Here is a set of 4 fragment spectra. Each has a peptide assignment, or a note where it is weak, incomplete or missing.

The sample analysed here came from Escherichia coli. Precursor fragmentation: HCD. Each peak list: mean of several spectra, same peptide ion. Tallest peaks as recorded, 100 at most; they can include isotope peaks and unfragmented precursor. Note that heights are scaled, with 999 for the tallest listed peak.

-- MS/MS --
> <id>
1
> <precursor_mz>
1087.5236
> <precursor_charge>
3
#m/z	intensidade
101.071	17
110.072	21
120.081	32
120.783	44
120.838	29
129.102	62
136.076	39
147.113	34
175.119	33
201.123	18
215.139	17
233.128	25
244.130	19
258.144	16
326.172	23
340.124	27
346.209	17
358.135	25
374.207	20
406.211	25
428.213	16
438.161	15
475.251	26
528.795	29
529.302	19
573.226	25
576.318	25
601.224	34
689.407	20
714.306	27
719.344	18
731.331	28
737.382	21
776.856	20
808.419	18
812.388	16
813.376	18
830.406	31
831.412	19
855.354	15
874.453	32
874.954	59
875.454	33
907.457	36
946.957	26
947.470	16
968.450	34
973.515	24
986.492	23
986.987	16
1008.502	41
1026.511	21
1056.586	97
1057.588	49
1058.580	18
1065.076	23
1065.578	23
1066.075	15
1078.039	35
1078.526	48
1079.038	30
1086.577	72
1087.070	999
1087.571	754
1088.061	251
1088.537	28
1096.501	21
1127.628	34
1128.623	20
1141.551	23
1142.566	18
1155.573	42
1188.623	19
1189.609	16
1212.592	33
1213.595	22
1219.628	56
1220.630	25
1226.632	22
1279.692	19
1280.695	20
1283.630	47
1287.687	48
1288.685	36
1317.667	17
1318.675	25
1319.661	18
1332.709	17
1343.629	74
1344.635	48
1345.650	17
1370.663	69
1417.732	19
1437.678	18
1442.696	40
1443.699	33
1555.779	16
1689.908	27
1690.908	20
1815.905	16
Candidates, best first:
#1 E[-18.0106]AEGSHIM[+15.9949]LGAQNVDLNLSGAFTGETSAAMLK [60%]
Fragment assignments:
y1 147.11
y9 907.46
y10 1008.50
y11 1155.57
y13 1283.63
y14 1370.66
y1-H2O 129.10
y3-NH3 374.21
b5-H2O 438.16
imm(Q) 101.07
imm(H) 110.07
imm(F) 120.08

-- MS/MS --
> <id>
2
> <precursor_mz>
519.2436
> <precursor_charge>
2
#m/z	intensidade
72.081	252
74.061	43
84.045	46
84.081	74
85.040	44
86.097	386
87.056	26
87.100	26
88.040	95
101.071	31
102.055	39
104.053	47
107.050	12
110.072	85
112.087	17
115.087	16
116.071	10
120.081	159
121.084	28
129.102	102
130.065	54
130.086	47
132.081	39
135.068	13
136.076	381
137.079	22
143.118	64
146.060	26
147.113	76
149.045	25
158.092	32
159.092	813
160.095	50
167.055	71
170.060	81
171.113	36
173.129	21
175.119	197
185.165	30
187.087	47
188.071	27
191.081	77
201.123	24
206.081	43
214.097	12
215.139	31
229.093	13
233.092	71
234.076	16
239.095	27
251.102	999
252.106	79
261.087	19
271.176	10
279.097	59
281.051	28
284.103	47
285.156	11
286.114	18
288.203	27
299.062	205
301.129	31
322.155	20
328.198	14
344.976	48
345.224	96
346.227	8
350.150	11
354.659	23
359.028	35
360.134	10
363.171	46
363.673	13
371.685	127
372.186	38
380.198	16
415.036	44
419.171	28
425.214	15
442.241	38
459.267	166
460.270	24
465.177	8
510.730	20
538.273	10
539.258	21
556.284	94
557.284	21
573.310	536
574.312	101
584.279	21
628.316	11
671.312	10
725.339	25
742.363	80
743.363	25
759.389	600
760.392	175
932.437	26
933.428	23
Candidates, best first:
#1 DYWNNGIR [99%]
Species: Escherichia coli
Fragment assignments:
y1 175.12
y2 288.20
y3 345.22
y4 459.27
y5 573.31
y6 759.39
y6++ 380.20
b2 279.10
b3 465.18
y1-NH3 158.09
y2-NH3 271.18
y3-NH3 328.20
y4-NH3 442.24
y5-NH3 556.28
y6-NH3 742.36
y6-NH3++ 371.69
b2-H2O 261.09
a1 88.04
a2 251.10
precursor-NH3++ 510.73
internal-GI-CO 143.12
internal-GI 171.11
internal-NN 229.09
internal-NGI 285.16
internal-NNG 286.11
internal-WN 301.13
internal-YW-CO 322.16
internal-YW 350.15
imm(L/I) 86.10
imm(N) 87.06
imm(R-NH3) 112.09
imm(Y) 136.08
imm(W) 159.09
imm(L/I) 13C 87.10
imm(Y) 13C 137.08
imm(W) 13C 160.10
a2 13C 252.11
y3 13C 346.23
y6-NH3++ 13C 372.19
y4 13C 460.27
y5-NH3 13C 557.28
y5 13C 574.31
y6-NH3 13C 743.36
y6 13C 760.39

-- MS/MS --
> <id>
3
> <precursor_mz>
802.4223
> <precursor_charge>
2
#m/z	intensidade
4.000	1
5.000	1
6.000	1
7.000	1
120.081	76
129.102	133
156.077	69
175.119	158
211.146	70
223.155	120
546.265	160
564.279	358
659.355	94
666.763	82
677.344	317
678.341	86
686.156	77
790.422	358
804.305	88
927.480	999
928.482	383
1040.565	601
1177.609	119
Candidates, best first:
#1 ESPLHIHLGQVMSR [90%]
Species: Escherichia coli
Fragment assignments:
y1 175.12
y7 790.42
y9 1040.57
y10 1177.61
b5 564.28
b6 677.34
b8 927.48
b5-H2O 546.27
b6-H2O 659.36
internal-PL 211.15
b6 13C 678.34
b8 13C 928.48

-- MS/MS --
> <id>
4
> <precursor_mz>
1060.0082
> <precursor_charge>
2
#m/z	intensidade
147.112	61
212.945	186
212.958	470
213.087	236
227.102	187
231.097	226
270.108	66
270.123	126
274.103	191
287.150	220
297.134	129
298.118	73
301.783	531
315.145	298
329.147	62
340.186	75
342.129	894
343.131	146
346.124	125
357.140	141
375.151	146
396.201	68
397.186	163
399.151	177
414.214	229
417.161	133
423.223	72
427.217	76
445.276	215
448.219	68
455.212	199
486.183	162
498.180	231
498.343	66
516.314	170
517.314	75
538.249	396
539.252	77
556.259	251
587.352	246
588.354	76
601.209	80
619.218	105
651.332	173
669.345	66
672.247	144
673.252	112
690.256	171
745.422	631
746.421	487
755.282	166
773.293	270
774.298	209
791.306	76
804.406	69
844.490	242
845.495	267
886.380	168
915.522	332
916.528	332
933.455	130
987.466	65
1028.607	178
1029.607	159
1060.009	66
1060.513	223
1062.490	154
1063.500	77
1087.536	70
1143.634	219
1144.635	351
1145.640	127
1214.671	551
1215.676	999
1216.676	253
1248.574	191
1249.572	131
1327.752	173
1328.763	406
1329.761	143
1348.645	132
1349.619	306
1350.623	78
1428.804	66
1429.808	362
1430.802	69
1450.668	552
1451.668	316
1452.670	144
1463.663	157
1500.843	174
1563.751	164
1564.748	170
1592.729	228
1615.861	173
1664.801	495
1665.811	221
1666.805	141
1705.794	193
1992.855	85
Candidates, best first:
#1 DPEITITTWEEWNSNRK [99%]
Species: Escherichia coli
Fragment assignments:
y1 147.11
y6 804.41
y7 933.46
y8 1062.49
y9 1248.57
y10 1349.62
y11 1450.67
y12 1563.75
y13 1664.80
b2 213.09
b3 342.13
b4 455.21
b5 556.26
b6 669.35
b5-H2O 538.25
b6-H2O 651.33
a4 427.22
precursor++ 1060.01
internal-PEI 340.19
b3 13C 343.13
b5-H2O 13C 539.25
y8 13C 1063.50
y9 13C 1249.57
y10 13C 1350.62
y11 13C 1451.67
y11 13C2 1452.67
y12 13C 1564.75
y13 13C 1665.81
y13 13C2 1666.81